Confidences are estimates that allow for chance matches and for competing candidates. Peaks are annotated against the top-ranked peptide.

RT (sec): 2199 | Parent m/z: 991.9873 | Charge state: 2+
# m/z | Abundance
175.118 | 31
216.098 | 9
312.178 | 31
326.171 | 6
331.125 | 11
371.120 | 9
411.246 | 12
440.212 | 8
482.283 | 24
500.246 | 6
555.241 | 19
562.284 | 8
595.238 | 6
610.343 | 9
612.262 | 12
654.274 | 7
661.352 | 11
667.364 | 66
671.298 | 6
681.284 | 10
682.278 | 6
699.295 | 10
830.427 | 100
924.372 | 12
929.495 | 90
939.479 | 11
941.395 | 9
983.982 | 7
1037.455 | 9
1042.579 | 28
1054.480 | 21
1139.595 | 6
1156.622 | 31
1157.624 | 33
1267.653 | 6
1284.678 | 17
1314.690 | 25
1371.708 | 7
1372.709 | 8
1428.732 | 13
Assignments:
| m/z | ion |
|---|---|
| 175.118 | y1 +R |
| 312.178 | y2 +H |
| 411.246 | y3 +V |
| 482.283 | y4 +A |
| 610.343 | y5 +Q |
| 667.364 | y6 +G |
| 830.427 | y7 +Y |
| 929.495 | y8 +V |
| 1042.579 | y9 +I |
| 1156.622 | y10 +N |
| 1284.678 | y11 +Q |
| 1371.708 | y12 +S |
| 1428.732 | y13 +G |
| 326.171 | b3 +[Gln->pyro-Glu]-QLT |
| 440.212 | b4 +N |
| 555.241 | b5 +D |
| 612.262 | b6 +G |
| 699.295 | b7 +S |
| 941.395 | b9 +QN |
| 1054.480 | b10 +I |
| 1139.595 | y10-NH3 |
| 1267.653 | y11-NH3 |
| 595.238 | b6-NH3 |
| 681.284 | b7-H2O |
| 924.372 | b9-NH3 |
| 1037.455 | b10-NH3 |
| 671.298 | a7 |
| 216.098 | int TN |
| 331.125 | int TND |
| 1157.624 | y10 isotope |
| 1372.709 | y12 isotope |
Likeliest peptide: [Gln->pyro-Glu]-QLTNDGSQNIVYGQAVHR, probability 99%
Modified residues: cyclisation to pyroglutamate on the N-terminus
Chemical formula: C84H131N27O29
Monoisotopic mass: 1981.9606 Da
Bonds covered: 15 of 17
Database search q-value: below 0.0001
Protein: S9 family peptidase (CTM59_08035, A0A2M8TJH4)
Residues: 175-192
Observed mass: 1981.960 Da
Stretches of unproven order: Q1-T3

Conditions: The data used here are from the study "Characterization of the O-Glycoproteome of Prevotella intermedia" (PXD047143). Derived from Prevotella intermedia ATCC 25611 = DSM 20706. Sample conditions: strain: ATCC 25611. The proteins had been digested by trypsin. Instrument of acquisition: Orbitrap Fusion Lumos.